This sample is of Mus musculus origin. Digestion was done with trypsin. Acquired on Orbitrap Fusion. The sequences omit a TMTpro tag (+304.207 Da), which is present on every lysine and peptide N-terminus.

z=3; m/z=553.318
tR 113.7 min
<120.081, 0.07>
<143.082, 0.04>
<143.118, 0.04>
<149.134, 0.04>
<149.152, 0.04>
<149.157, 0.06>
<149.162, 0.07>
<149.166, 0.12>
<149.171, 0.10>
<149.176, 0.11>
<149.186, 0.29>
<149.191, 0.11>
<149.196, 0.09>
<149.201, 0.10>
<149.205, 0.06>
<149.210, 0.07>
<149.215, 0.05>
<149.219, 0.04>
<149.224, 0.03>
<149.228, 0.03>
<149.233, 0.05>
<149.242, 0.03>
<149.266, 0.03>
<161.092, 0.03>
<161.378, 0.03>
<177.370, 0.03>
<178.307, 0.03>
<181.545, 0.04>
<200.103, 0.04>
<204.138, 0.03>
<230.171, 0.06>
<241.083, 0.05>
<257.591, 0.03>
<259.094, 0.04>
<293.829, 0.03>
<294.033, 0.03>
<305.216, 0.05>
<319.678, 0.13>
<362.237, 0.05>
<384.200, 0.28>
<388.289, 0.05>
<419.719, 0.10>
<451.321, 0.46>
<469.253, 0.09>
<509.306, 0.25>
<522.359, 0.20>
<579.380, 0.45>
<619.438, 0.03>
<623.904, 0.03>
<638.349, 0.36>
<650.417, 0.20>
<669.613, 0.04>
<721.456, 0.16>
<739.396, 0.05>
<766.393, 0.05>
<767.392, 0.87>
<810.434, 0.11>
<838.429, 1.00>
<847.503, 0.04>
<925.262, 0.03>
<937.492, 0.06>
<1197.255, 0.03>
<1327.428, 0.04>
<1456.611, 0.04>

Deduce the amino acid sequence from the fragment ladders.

The precursor, m/z 553.318 with charge state 3+, has neutral mass 1656.932 Da.

The y series is read from the C-terminus and starts from water plus a proton (19.018):
y1 451.321: +432.303 = K(+304.21)
y2 522.359: +71.038 = A
y3 579.380: +57.021 = G
y4 650.417: +71.037 = A
y5 721.456: +71.039 = A
The gap from the last y ion to the whole peptide (MH+) is 936.48, which corresponds to a stretch of undetermined residues

b fragments, read from the N-terminus, starting with one proton (1.007):
b1 362.237: +361.230 = G with the terminal +304.21
b2 509.306: +147.069 = F
b3 638.349: +129.043 = E
b4 767.392: +129.043 = E
b5 838.429: +71.037 = A
b6 937.492: +99.063 = V

GFEEAVAAGAK matches; calculated mass 1656.933 Da.

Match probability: 0.99
Peak identities: y1 = 451.321 | y2 = 522.359 | y3 = 579.380 | y4 = 650.417 | y5 = 721.456 | b1 = 362.237 | b2 = 509.306 | b3 = 638.349 | b4 = 767.392 | b5 = 838.429 | b6 = 937.492 | a4 = 739.396 | a5 = 810.434 | internal AA = 143.082 | internal AAG = 200.103 | internal EE-H2O = 241.083 | internal EE = 259.094 | imm F = 120.081 | tag ion = 305.216